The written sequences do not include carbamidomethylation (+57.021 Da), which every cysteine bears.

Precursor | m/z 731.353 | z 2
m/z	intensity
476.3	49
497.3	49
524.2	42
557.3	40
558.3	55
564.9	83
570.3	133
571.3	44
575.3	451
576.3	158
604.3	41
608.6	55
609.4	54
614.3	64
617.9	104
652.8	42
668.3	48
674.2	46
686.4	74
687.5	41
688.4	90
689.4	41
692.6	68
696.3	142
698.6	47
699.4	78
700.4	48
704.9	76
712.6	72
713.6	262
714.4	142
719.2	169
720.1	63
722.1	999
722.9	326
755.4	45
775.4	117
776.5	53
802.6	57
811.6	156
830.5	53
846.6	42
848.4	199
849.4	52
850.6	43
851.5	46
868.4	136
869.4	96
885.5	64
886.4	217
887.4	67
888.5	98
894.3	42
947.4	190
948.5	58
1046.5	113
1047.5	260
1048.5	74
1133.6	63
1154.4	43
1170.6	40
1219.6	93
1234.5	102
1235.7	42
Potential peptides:
  INTWVEDQTNNK (prob. 0.99)
Formula: C62H96N18O23
Explained intensity: 32%
Backbone bonds with an ion: 7 of 11
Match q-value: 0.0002
Observed mass: 1460.691 Da
Residues whose order the peaks leave open: I1-N2, T9-K12
Assignments:
476.3  y4
497.3  b4-H2O
604.3  y5
614.3  b5
617.9  y10^2+
719.2  y6
720.1  y6 13C
722.1  parent-H2O^2+
848.4  y7
849.4  y7 13C
947.4  y8
948.5  y8 13C
1133.6  y9
1234.5  y10

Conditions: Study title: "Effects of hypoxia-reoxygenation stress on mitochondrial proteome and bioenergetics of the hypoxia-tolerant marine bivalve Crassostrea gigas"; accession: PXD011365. The sample derives from Magallana gigas. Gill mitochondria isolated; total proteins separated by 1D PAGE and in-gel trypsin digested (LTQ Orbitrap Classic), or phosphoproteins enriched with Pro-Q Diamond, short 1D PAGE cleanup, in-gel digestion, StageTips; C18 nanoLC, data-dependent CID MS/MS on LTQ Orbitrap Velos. Sample details: material: gill mitochondria; extract: phosphoprotein-enriched mitochondrial proteins. Digestion protease: trypsin. Fragments were measured at unit resolution, so match them within 0.5 m/z.